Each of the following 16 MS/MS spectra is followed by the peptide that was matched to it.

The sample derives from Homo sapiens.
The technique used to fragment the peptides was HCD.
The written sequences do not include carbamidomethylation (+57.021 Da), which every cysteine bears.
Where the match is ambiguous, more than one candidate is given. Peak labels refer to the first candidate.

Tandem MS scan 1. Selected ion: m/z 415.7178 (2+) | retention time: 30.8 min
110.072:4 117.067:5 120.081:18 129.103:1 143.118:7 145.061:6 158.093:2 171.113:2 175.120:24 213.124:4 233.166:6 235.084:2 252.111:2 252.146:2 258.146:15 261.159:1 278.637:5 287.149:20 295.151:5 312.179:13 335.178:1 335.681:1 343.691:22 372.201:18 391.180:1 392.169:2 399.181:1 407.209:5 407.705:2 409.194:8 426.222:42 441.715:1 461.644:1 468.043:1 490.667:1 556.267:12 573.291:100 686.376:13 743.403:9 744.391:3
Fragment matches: 175.120 -> y1; 312.179 -> y2; 426.222 -> y3; 573.291 -> y4; 287.149 -> y4 2+; 686.376 -> y5; 343.691 -> y5 2+; 743.403 -> y6; 372.201 -> y6 2+; 145.061 -> b2; 258.146 -> b3; 158.093 -> y1-NH3; 295.151 -> y2-NH3; 409.194 -> y3-NH3; 556.267 -> y4-NH3; 278.637 -> y4-NH3 2+; 335.178 -> y5-NH3 2+; 117.067 -> a2; 407.209 -> parent-NH3 2+; 143.118 -> GL-CO internal; 171.113 -> GL internal; 233.166 -> LF-CO internal; 252.111 -> NH internal; 261.159 -> LF internal; 399.181 -> FNH internal; 110.072 -> immonium H; 120.081 -> immonium F
Plausible peptides: {"SGLFNHR": 0.99}
Calculated monoisotopic mass: 829.4195 Da

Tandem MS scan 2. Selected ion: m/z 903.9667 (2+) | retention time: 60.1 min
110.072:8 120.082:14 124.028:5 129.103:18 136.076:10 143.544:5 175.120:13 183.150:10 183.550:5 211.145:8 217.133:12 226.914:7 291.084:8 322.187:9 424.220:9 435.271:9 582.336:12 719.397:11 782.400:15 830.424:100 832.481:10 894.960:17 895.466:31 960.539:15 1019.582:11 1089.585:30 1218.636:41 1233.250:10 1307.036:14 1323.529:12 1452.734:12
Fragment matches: 175.120 -> y1; 322.187 -> y2; 435.271 -> y3; 582.336 -> y4; 719.397 -> y5; 832.481 -> y6; 960.539 -> y7; 1089.585 -> y8; 1218.636 -> y9; 830.424 -> y14 2+; 217.133 -> a2; 894.960 -> parent-H2O 2+; 110.072 -> immonium H; 120.082 -> immonium F; 895.466 -> parent-H2O 2+ iso1
Plausible peptides: {"FPGSTVEEQLHFIFR": 0.99}
Calculated monoisotopic mass: 1805.9101 Da

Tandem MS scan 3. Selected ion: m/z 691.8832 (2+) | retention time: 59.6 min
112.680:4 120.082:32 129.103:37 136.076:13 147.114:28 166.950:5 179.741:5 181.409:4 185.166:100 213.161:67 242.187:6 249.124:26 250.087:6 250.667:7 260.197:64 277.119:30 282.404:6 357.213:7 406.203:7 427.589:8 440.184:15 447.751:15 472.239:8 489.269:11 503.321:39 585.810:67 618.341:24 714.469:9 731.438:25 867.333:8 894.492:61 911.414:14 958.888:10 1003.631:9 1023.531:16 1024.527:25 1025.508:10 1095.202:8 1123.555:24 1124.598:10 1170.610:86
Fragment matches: 147.114 -> y1; 260.197 -> y2; 503.321 -> y4; 618.341 -> y5; 731.438 -> y6; 894.492 -> y7; 447.751 -> y7 2+; 1023.531 -> y8; 1170.610 -> y9; 585.810 -> y9 2+; 213.161 -> b2; 489.269 -> b4; 1123.555 -> b9; 129.103 -> y1-H2O; 242.187 -> y2-H2O; 357.213 -> y3-H2O; 185.166 -> a2; 249.124 -> FE-CO internal; 277.119 -> FE internal; 440.184 -> FEY internal; 472.239 -> LDKD internal; 120.082 -> immonium F; 136.076 -> immonium Y
Plausible peptides: {"LVFEYLDKDLK": 0.99}
Calculated monoisotopic mass: 1381.7493 Da

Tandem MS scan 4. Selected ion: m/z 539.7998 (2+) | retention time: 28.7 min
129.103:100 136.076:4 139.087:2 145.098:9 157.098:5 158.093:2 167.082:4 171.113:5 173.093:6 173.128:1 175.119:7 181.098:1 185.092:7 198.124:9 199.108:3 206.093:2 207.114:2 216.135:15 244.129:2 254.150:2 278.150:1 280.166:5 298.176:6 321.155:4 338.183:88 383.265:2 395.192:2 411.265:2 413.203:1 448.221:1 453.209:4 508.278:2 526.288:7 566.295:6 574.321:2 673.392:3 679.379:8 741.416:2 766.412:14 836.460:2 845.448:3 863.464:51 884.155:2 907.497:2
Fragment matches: 175.119 -> y1; 338.183 -> y2; 453.209 -> y3; 566.295 -> y4; 679.379 -> y5; 766.412 -> y6; 863.464 -> y7; 216.135 -> b2; 741.416 -> b7; 158.093 -> y1-NH3; 321.155 -> y2-NH3; 845.448 -> y7-H2O; 198.124 -> b2-H2O; 199.108 -> b2-NH3; 157.098 -> PS-CO internal; 167.082 -> PS-H2O internal; 185.092 -> PS internal; 280.166 -> PSL-H2O internal; 298.176 -> PSL internal; 526.288 -> PSLID internal; 136.076 -> immonium Y
Plausible peptides: {"SKPSLIDYR": 0.99}
Calculated monoisotopic mass: 1077.5819 Da

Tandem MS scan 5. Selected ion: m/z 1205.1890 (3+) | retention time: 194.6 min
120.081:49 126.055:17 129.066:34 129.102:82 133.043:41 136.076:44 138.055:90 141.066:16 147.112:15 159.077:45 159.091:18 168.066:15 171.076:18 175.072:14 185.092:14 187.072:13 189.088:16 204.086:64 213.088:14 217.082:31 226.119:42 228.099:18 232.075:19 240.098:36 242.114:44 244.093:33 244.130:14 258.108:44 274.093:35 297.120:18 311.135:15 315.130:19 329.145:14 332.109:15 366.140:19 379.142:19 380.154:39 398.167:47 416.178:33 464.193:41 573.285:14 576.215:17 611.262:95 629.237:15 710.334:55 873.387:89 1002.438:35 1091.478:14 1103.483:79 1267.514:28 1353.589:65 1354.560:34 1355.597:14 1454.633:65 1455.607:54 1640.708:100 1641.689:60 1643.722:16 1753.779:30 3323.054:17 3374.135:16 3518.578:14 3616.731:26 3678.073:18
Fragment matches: 464.193 -> y3; 611.262 -> y4; 710.334 -> y5; 873.387 -> y6; 1002.438 -> y7; 1103.483 -> y8; 1353.589 -> y10; 1454.633 -> y11; 1640.708 -> y12; 1753.779 -> y13; 175.072 -> b2; 258.108 -> b3-H2O; 315.130 -> b4-H2O; 416.178 -> b5-H2O; 576.215 -> b6-H2O; 141.066 -> TG-H2O internal; 159.077 -> TG internal; 171.076 -> ST-H2O internal; 189.088 -> ST internal; 217.082 -> TD internal; 232.075 -> CA internal; 244.093 -> DQ internal; 244.130 -> DK internal; 332.109 -> SED internal; 379.142 -> CAF internal; 120.081 -> immonium F; 133.043 -> immonium C(cam); 136.076 -> immonium Y; 159.091 -> immonium W
Plausible peptides: {"SSTGTCAFASSTDQSEDKIWTSYTEYVFCRE": 0.90}
Calculated monoisotopic mass: 3612.5297 Da

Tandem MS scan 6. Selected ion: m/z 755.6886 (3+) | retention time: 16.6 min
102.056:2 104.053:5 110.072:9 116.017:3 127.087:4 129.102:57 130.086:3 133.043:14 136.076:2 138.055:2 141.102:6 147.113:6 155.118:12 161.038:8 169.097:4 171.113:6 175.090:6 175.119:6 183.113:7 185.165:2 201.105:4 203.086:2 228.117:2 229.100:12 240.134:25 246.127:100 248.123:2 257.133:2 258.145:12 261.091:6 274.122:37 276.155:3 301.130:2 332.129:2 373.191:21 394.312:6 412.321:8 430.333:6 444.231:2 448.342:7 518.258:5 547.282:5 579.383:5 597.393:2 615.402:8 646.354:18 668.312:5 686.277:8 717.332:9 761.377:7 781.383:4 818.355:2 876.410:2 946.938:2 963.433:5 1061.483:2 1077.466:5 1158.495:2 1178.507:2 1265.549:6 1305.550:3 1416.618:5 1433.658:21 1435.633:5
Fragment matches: 147.113 -> y1; 276.155 -> y2; 547.282 -> y4; 646.354 -> y5; 761.377 -> y6; 876.410 -> y7; 963.433 -> y8; 1077.466 -> y9; 1178.507 -> y10; 1265.549 -> y11; 1433.658 -> y13; 717.332 -> y13 2+; 781.383 -> y14 2+; 946.938 -> y17 2+; 274.122 -> b2; 373.191 -> b3; 444.231 -> b4; 129.102 -> y1-H2O; 130.086 -> y1-NH3; 258.145 -> y2-H2O; 1416.618 -> y13-NH3; 133.043 -> a1; 246.127 -> a2; 141.102 -> PA-CO internal; 169.097 -> PA internal; 171.113 -> VA internal; 175.090 -> AM-CO internal; 203.086 -> AM internal; 261.091 -> ME internal; 332.129 -> AME internal; 102.056 -> immonium E; 104.053 -> immonium M
Plausible peptides: {"CLVAMEKPASTNSDDVRDEK": 0.99}
Calculated monoisotopic mass: 2264.0413 Da

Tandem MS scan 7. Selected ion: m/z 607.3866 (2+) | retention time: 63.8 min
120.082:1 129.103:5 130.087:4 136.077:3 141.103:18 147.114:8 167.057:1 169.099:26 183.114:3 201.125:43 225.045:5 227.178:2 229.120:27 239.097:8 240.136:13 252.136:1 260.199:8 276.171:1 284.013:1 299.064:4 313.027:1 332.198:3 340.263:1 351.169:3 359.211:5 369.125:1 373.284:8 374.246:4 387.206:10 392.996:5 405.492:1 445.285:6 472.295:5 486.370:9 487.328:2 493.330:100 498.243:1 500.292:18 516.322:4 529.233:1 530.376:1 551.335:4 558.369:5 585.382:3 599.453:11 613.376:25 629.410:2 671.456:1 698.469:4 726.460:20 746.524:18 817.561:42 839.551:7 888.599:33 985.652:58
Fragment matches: 147.114 -> y1; 260.199 -> y2; 373.284 -> y3; 486.370 -> y4; 599.453 -> y5; 746.524 -> y6; 817.561 -> y7; 888.599 -> y8; 985.652 -> y9; 493.330 -> y9 2+; 229.120 -> b2; 129.103 -> y1-H2O; 130.087 -> y1-NH3; 201.125 -> a2; 141.103 -> PA-CO internal; 169.099 -> PA internal; 227.178 -> LI internal; 240.136 -> PAA internal; 332.198 -> AFL internal; 340.263 -> LIL internal; 374.246 -> FLI internal; 387.206 -> PAAF internal; 445.285 -> AFLI internal; 500.292 -> PAAFL internal; 613.376 -> PAAFLI internal; 120.082 -> immonium F
Plausible peptides: {"VEPAAFLILLK": 0.99}
Calculated monoisotopic mass: 1212.7482 Da

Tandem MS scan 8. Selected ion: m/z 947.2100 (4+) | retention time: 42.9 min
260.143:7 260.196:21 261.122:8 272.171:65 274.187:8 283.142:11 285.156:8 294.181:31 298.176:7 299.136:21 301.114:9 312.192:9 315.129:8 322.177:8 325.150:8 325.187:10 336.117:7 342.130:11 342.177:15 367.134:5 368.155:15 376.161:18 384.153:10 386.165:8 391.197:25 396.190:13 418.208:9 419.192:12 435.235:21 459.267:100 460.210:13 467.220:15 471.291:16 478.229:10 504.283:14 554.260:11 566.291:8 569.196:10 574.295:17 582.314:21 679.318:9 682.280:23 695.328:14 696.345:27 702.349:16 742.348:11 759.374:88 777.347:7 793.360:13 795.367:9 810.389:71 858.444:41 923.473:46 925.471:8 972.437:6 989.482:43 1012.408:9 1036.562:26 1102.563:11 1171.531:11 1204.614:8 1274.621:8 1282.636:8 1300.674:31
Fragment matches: 274.187 -> y2; 459.267 -> y4; 574.295 -> y5; 702.349 -> y6; 759.374 -> y7; 858.444 -> y8; 989.482 -> y9; 1102.563 -> y10; 1300.674 -> y12; 742.348 -> y7-NH3; 795.367 -> y14-H2O 2+; 283.142 -> PAN internal; 285.156 -> VGQ internal; 294.181 -> VPP internal; 298.176 -> PLS internal; 301.114 -> GQD internal; 312.192 -> PTI internal
Plausible peptides: {"EFGVPPSPANFIQPGKQPLSSM(+15.99)CPTIMVGQDGQVR": 0.90}
Calculated monoisotopic mass: 3784.8375 Da

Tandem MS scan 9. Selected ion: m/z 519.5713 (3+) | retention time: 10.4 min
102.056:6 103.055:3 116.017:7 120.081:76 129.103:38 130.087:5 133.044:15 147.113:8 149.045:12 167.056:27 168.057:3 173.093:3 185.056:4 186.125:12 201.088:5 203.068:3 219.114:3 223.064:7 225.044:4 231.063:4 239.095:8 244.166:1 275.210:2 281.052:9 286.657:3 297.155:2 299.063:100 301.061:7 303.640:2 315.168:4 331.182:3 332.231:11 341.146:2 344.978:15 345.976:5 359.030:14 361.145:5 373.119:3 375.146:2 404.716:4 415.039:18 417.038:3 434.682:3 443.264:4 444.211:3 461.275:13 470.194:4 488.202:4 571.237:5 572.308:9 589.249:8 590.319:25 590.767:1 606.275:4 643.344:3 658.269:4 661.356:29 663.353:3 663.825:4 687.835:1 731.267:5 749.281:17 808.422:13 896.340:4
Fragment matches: 147.113 -> y1; 275.210 -> y2; 332.231 -> y3; 461.275 -> y4; 590.319 -> y5; 661.356 -> y6; 331.182 -> y6 2+; 808.422 -> y7; 404.716 -> y7 2+; 663.825 -> y11 2+; 231.063 -> b2; 488.202 -> b4; 589.249 -> b5; 749.281 -> b6; 375.146 -> b6 2+; 129.103 -> y1-H2O; 130.087 -> y1-NH3; 443.264 -> y4-H2O; 572.308 -> y5-H2O; 286.657 -> y5-H2O 2+; 643.344 -> y6-H2O; 590.767 -> y10-H2O 2+; 341.146 -> b3-H2O; 470.194 -> b4-H2O; 571.237 -> b5-H2O; 731.267 -> b6-H2O; 203.068 -> a2; 173.093 -> AE-CO internal; 186.125 -> GK internal; 201.088 -> AE internal; 219.114 -> FA internal; 297.155 -> EGK-H2O internal; 315.168 -> EGK internal; 444.211 -> EEGK internal; 102.056 -> immonium E; 120.081 -> immonium F; 133.044 -> immonium C(cam)
Plausible peptides: {"DDKETCFAEEGKK": 0.99}
Calculated monoisotopic mass: 1555.6824 Da

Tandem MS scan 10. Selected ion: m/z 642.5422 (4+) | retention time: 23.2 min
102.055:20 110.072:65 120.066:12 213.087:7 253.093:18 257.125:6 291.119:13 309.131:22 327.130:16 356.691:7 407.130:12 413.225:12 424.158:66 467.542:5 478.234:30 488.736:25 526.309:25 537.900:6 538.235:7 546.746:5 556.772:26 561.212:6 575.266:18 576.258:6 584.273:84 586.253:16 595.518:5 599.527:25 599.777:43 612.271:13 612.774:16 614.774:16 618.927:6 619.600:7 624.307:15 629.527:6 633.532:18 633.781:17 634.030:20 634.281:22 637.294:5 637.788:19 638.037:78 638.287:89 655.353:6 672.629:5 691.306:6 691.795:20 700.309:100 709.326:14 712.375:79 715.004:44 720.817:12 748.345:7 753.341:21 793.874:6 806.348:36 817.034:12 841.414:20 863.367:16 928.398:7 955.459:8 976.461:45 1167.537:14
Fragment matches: 120.066 -> y1; 257.125 -> y2; 413.225 -> y3; 526.309 -> y4; 655.353 -> y5; 712.375 -> y6; 356.691 -> y6 2+; 841.414 -> y7; 955.459 -> y8; 478.234 -> y8 2+; 1167.537 -> y10; 584.273 -> y10 2+; 715.004 -> y19 3+; 753.341 -> y20 3+; 599.527 -> y21 4+; 309.131 -> b3; 424.158 -> b4; 586.253 -> b11 2+; 700.309 -> b13 2+; 806.348 -> b15 2+; 537.900 -> b15 3+; 863.367 -> b16 2+; 618.927 -> b17 3+; 102.055 -> y1-H2O; 575.266 -> y10-H2O 2+; 291.119 -> b3-H2O; 407.130 -> b4-NH3; 561.212 -> b6-NH3; 634.281 -> b12-NH3 2+; 691.306 -> b13-H2O 2+; 691.795 -> b13-NH3 2+; 637.788 -> parent-H2O 4+; 638.037 -> parent-NH3 4+; 213.087 -> DP internal; 253.093 -> HD internal; 327.130 -> PDN internal; 110.072 -> immonium H; 538.235 -> b15 3+ iso1; 599.777 -> y21 4+ iso1; 638.287 -> parent-NH3 4+ iso1
Plausible peptides: {"NGHDPGRGHQDLDPDNEGELRHT selected as M+1": 0.90}
Calculated monoisotopic mass: 2565.1341 Da

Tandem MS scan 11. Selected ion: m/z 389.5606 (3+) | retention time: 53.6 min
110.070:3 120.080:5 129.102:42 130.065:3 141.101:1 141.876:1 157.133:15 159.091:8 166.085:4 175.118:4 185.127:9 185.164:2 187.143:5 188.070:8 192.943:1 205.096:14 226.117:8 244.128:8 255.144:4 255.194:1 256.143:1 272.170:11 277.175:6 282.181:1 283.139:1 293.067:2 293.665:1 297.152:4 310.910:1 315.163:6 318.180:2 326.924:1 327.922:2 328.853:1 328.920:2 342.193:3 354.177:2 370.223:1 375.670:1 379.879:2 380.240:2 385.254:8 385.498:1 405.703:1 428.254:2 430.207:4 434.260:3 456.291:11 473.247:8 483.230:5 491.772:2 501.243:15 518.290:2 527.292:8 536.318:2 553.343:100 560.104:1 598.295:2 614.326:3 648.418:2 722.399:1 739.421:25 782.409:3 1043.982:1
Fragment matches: 175.118 -> y1; 272.170 -> y2; 385.254 -> y3; 456.291 -> y4; 553.343 -> y5; 277.175 -> y5 2+; 739.421 -> y6; 434.260 -> y7 2+; 491.772 -> y8 2+; 527.292 -> y9 2+; 185.127 -> b2; 614.326 -> b5; 782.409 -> b7; 255.144 -> y2-NH3; 536.318 -> y5-NH3; 722.399 -> y6-NH3; 518.290 -> y9-H2O 2+; 157.133 -> a2; 244.128 -> DK internal; 282.181 -> PAL internal; 315.163 -> ADK internal; 430.207 -> DKW internal; 501.243 -> ADKW internal; 159.091 -> immonium W
Plausible peptides: {"IADKWPALPR": 0.99}
Calculated monoisotopic mass: 1165.6608 Da

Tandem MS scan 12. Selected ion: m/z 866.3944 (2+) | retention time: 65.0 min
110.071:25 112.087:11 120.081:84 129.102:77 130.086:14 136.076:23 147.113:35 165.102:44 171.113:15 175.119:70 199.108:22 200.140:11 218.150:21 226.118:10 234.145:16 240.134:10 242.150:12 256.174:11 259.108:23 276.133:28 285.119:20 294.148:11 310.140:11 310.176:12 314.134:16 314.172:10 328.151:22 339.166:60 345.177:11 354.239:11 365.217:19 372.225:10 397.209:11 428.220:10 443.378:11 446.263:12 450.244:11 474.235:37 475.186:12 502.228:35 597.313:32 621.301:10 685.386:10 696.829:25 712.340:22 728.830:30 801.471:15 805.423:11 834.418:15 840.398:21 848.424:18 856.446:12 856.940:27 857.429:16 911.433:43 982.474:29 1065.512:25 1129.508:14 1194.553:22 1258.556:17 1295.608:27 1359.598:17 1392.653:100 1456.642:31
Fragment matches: 175.119 -> y1; 450.244 -> y3; 597.313 -> y4; 712.340 -> y5; 840.398 -> y6; 911.433 -> y7; 982.474 -> y8; 1129.508 -> y9; 1258.556 -> y10; 1359.598 -> y11; 1456.642 -> y12; 728.830 -> y12 2+; 276.133 -> b2; 474.235 -> b4; 1065.512 -> y9-CH4SO; 1194.553 -> y10-CH4SO; 1295.608 -> y11-CH4SO; 1392.653 -> y12-CH4SO; 696.829 -> y12-CH4SO 2+; 259.108 -> b2-NH3; 310.140 -> PTE-H2O internal; 328.151 -> PTE internal; 475.186 -> PTEM(+15.99) internal; 112.087 -> immonium R-NH3; 120.081 -> immonium F
Plausible peptides: {"FQPTEM(+15.99)AAQDFFQR": 0.99}
Calculated monoisotopic mass: 1730.7723 Da

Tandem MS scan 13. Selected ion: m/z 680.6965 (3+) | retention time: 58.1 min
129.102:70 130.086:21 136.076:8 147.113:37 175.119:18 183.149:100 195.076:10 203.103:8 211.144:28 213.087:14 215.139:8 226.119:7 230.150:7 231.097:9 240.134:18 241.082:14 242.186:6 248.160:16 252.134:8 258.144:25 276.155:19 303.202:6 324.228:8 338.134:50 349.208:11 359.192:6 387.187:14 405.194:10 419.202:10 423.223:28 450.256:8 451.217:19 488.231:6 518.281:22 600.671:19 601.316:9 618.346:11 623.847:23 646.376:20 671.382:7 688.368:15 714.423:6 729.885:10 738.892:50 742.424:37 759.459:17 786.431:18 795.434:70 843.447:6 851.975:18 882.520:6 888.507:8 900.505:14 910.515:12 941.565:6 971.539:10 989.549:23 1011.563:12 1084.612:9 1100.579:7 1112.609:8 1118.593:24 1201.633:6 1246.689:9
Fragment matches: 147.113 -> y1; 276.155 -> y2; 405.194 -> y3; 203.103 -> y3 2+; 518.281 -> y4; 646.376 -> y5; 759.459 -> y6; 888.507 -> y7; 989.549 -> y8; 1118.593 -> y9; 1246.689 -> y10; 623.847 -> y10 2+; 688.368 -> y11 2+; 738.892 -> y12 2+; 795.434 -> y13 2+; 851.975 -> y14 2+; 900.505 -> y15 2+; 600.671 -> y15 3+; 241.082 -> b2; 338.134 -> b3; 451.217 -> b4; 129.102 -> y1-H2O; 130.086 -> y1-NH3; 258.144 -> y2-H2O; 387.187 -> y3-H2O; 971.539 -> y8-H2O; 1100.579 -> y9-H2O; 729.885 -> y12-H2O 2+; 786.431 -> y13-H2O 2+; 213.087 -> a2; 423.223 -> a4; 183.149 -> PI-CO internal; 211.144 -> PI internal; 215.139 -> LT internal; 231.097 -> TE internal; 242.186 -> LK internal; 324.228 -> PIL internal; 359.192 -> TEK internal; 488.231 -> TEKE internal
Plausible peptides: {"(-17.03)-QEPILTEKETELKLEEK": 0.99}
Calculated monoisotopic mass: 2039.0674 Da

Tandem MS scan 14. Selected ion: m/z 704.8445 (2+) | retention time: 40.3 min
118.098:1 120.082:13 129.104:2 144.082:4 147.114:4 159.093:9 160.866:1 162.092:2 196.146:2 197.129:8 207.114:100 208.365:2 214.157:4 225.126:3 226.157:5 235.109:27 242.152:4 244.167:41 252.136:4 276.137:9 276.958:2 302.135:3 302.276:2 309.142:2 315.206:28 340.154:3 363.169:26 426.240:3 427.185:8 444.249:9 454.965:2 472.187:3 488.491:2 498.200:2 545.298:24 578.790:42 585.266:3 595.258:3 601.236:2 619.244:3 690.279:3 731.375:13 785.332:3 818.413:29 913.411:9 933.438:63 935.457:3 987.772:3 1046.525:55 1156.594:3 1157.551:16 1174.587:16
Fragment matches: 147.114 -> y1; 244.167 -> y2; 315.206 -> y3; 444.249 -> y4; 545.298 -> y5; 731.375 -> y6; 818.413 -> y7; 933.438 -> y8; 1046.525 -> y9; 1174.587 -> y10; 235.109 -> b2; 363.169 -> b3; 129.104 -> y1-H2O; 226.157 -> y2-H2O; 426.240 -> y4-H2O; 1157.551 -> y10-NH3; 578.790 -> y10-H2O 2+; 207.114 -> a2; 214.157 -> QL-CO internal; 242.152 -> QL internal; 276.137 -> FQ internal; 302.135 -> TEA internal; 120.082 -> immonium F; 159.093 -> immonium W
Plausible peptides: {"SFQLDSWTEAPK": 0.99}
Calculated monoisotopic mass: 1407.6670 Da

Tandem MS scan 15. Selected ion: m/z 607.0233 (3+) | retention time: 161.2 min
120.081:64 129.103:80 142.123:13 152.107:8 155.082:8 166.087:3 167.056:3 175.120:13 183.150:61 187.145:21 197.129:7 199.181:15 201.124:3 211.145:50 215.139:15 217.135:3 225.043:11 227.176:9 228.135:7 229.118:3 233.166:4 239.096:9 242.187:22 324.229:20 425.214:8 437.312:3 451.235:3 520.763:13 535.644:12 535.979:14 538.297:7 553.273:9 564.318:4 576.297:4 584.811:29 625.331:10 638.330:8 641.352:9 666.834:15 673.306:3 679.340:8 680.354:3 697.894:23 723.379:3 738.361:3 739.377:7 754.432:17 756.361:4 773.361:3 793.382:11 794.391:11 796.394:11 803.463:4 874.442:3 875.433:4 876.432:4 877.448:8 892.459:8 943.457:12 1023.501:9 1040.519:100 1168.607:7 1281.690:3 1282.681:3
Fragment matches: 425.214 -> y3; 538.297 -> y4; 625.331 -> y5; 739.377 -> y6; 796.394 -> y7; 943.457 -> y8; 1040.519 -> y9; 520.763 -> y9 2+; 1168.607 -> y10; 584.811 -> y10 2+; 1281.690 -> y11; 641.352 -> y11 2+; 697.894 -> y12 2+; 754.432 -> y13 2+; 535.644 -> y14 3+; 215.139 -> b2; 1023.501 -> y9-NH3; 576.297 -> y10-NH3 2+; 197.129 -> b2-H2O; 187.145 -> a2; 183.150 -> PL-CO internal; 199.181 -> LI-CO internal; 201.124 -> SI internal; 211.145 -> PL internal; 227.176 -> LI internal; 242.187 -> LK internal; 324.229 -> PLI internal; 437.312 -> PLIL internal; 120.081 -> immonium F; 535.979 -> y14 3+ iso1
Plausible peptides: {"LTPLILKPFGNSISRY": 0.99}
Calculated monoisotopic mass: 1818.0404 Da

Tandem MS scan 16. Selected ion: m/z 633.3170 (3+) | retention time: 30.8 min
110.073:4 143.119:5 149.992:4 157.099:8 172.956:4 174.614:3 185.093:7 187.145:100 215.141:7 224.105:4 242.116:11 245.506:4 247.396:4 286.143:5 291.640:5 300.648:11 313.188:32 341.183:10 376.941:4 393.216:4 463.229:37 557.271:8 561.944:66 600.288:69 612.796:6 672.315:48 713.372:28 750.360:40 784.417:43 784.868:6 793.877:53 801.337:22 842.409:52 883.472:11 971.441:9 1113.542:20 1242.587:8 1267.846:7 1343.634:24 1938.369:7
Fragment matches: 463.229 -> y4; 600.288 -> y5; 300.648 -> y5 2+; 713.372 -> y6; 784.417 -> y7; 883.472 -> y8; 1113.542 -> y10; 557.271 -> y10 2+; 1242.587 -> y11; 1343.634 -> y12; 672.315 -> y12 2+; 750.360 -> y14 2+; 793.877 -> y15 2+; 842.409 -> y16 2+; 561.944 -> y16 3+; 215.141 -> b2; 291.640 -> y5-H2O 2+; 612.796 -> y11-H2O 2+; 784.868 -> y15-H2O 2+; 187.145 -> a2; 157.099 -> GV internal; 185.093 -> PS internal; 224.105 -> PSG-H2O internal; 242.116 -> PSG internal; 286.143 -> DVA internal; 341.183 -> PSGV internal; 110.073 -> immonium H
Plausible peptides: {"TLPSGVTEDDVAIHSNSR": 0.99}
Calculated monoisotopic mass: 1896.9177 Da